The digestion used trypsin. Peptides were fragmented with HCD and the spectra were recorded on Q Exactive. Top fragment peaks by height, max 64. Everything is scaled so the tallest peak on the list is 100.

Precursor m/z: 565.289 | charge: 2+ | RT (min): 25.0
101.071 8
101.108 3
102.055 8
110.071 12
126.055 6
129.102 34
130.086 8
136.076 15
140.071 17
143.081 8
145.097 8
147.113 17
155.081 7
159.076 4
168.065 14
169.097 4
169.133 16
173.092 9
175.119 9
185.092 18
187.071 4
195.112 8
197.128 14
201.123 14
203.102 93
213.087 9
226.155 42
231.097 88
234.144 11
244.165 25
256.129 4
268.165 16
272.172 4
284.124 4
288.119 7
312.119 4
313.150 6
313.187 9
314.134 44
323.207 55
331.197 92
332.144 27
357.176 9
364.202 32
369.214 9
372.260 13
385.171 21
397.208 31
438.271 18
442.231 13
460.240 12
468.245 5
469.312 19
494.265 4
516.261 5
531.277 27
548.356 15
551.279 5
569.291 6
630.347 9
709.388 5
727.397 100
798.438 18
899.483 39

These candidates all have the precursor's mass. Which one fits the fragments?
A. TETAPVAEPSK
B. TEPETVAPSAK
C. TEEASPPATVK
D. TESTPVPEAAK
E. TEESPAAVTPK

TETAPVAEPSK, candidate A. b and y ions with a match: 12 for A, 3 for B, 3 for C, 3 for D and 4 for E.

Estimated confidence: very strong, 99%
Marked peaks: y7 727.40, a2 203.10, y3 331.20, b2 231.10, b3-H2O 314.13, y9 899.48, y1-H2O 129.10, y7^2 364.20, PVAE internal 397.21, y5 531.28, b3 332.14, b4-H2O 385.17, PS internal 185.09, y8 798.44, y1 147.11, APV internal 268.17, PV-CO internal 169.13, PV internal 197.13, y4-H2O 442.23, y4 460.24, y2 234.14, y6 630.35, TA internal 173.09, y3-H2O 313.19, b2-H2O 213.09, TAPV internal 369.21, y1-NH3 130.09, imm(E) 102.06, TA-CO internal 145.10, TA-H2O internal 155.08, y7-H2O 709.39, AP internal 169.10, imm(K) 101.11